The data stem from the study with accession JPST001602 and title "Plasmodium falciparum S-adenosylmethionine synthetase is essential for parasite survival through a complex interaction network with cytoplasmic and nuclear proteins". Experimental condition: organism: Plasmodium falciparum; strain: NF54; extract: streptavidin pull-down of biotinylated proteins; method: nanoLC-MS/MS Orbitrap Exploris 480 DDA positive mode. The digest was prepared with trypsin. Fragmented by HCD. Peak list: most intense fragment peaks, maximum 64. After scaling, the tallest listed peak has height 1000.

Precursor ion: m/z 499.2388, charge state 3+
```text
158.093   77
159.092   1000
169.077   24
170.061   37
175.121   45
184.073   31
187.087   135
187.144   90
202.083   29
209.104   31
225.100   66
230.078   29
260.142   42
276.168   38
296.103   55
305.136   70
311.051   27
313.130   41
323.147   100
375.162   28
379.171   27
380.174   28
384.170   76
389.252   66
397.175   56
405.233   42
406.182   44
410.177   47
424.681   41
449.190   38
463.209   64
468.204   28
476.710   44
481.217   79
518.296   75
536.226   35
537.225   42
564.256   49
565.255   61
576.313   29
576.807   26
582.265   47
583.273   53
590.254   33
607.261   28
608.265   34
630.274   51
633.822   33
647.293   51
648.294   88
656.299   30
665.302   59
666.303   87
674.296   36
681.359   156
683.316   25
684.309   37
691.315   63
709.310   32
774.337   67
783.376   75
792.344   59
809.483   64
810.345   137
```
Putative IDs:
- NDDDNIKYEITR 0.90
Explained intensity: 14% | Bond coverage: 8 of 11 | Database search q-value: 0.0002
Annotated peaks: 175.121 -> y_1; 276.168 -> y_2; 389.252 -> y_3; 518.296 -> y_4; 681.359 -> y_5; 405.233 -> y_6^2; 576.313 -> y_9^2; 633.822 -> y_10^2; 230.078 -> b_2; 158.093 -> y_1-NH3; 202.083 -> a_2